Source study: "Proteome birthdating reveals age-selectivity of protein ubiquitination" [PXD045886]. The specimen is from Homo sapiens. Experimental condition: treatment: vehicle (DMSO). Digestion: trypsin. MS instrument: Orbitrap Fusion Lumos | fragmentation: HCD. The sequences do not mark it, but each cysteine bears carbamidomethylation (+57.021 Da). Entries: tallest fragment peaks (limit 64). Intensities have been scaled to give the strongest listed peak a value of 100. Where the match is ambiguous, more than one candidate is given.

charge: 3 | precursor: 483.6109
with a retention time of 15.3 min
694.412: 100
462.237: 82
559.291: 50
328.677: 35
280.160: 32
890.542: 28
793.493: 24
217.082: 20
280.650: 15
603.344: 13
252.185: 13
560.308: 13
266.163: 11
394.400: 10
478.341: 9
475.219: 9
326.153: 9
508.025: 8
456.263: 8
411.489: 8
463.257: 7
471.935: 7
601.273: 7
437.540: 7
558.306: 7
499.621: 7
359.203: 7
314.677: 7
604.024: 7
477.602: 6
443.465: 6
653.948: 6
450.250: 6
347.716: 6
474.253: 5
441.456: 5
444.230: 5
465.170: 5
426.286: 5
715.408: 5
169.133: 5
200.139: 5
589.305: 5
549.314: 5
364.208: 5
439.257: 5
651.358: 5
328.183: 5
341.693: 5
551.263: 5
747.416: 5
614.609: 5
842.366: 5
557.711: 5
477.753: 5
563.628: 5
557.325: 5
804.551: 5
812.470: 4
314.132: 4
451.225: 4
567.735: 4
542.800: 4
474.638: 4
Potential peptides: unassigned
Measured neutral mass: 1447.811 Da